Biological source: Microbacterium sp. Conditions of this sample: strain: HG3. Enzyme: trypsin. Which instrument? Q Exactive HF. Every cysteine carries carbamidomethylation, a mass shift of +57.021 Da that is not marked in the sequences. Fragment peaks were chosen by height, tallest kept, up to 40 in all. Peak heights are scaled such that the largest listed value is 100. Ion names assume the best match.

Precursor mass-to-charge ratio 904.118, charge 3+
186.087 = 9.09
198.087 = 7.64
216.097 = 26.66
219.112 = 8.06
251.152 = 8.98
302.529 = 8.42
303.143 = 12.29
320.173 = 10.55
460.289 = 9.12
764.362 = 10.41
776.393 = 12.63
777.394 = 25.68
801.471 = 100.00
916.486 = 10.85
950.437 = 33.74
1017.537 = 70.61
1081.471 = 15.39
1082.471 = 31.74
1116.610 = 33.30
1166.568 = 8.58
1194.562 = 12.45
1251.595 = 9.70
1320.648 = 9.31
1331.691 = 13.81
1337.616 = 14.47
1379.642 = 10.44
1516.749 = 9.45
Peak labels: 460.289 -> y4, 801.471 -> y7, 916.486 -> y8, 1017.537 -> y9, 1116.610 -> y10, 1331.691 -> y12, 1516.749 -> y14, 320.173 -> b2, 764.362 -> b6, 950.437 -> b8, 1081.471 -> b9, 1194.562 -> b10, 1251.595 -> b11, 1379.642 -> b12, 303.143 -> b2-NH3, 1166.568 -> a10, 186.087 -> internal-GQ, 198.087 -> internal-QS-H2O, 216.097 -> internal-QS, 219.112 -> internal-AF
Match: YRPEAFGEMIGQSQVTDPLMTALR
Reliability: firm
Also possible: none
PTMs: none
Backbone bonds with an ion: 12 of 23
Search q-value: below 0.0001
Observed mass: 2709.332 Da